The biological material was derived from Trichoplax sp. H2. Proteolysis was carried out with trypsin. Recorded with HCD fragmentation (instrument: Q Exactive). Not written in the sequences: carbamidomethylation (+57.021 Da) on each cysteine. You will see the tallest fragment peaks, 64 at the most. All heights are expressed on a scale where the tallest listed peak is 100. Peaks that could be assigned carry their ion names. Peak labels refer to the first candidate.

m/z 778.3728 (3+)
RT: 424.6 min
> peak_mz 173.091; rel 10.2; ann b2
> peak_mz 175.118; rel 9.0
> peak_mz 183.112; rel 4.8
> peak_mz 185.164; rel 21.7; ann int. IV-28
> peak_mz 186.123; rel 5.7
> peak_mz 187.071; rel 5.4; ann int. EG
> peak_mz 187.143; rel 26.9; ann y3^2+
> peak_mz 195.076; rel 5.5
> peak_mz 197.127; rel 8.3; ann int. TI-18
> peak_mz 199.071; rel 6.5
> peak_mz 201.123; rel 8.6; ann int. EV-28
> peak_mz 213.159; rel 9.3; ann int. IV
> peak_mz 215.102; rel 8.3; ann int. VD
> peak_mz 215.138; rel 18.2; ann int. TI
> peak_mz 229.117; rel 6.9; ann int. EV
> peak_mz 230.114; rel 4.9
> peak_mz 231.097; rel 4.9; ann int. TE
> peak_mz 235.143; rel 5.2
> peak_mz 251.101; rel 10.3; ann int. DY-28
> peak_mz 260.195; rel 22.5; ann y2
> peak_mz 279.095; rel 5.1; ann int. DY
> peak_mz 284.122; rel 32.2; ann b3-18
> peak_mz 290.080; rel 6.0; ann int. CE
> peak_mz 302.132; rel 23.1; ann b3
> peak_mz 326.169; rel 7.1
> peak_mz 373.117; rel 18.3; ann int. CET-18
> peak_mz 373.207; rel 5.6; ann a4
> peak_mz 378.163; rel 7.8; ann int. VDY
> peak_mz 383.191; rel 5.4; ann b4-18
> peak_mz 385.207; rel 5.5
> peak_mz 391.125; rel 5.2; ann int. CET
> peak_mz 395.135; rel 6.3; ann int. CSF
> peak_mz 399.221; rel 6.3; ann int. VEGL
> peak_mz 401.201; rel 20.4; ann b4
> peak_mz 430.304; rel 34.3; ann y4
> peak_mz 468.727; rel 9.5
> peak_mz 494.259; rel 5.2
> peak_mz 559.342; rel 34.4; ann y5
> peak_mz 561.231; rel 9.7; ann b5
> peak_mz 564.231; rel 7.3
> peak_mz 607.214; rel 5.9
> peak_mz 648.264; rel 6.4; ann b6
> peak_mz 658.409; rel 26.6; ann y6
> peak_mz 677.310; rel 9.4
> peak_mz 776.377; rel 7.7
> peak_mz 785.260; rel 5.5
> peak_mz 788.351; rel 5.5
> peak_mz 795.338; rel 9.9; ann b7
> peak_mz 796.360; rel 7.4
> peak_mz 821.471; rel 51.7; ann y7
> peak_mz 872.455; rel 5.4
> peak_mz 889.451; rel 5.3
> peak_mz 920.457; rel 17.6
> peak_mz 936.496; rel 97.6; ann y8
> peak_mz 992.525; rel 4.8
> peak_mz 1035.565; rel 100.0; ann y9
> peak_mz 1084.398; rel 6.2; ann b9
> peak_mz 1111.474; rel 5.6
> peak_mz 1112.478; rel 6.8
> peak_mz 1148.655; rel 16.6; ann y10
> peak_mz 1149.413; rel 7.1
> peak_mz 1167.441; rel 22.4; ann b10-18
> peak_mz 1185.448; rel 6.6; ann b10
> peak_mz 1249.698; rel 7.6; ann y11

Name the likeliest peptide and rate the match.
ATEVCSFCETIVDYVEGLIK (firm)

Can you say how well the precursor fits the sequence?
Calc. m/z 778.3728, error 0.0 ppm.

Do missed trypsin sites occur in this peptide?
Zero missed sites.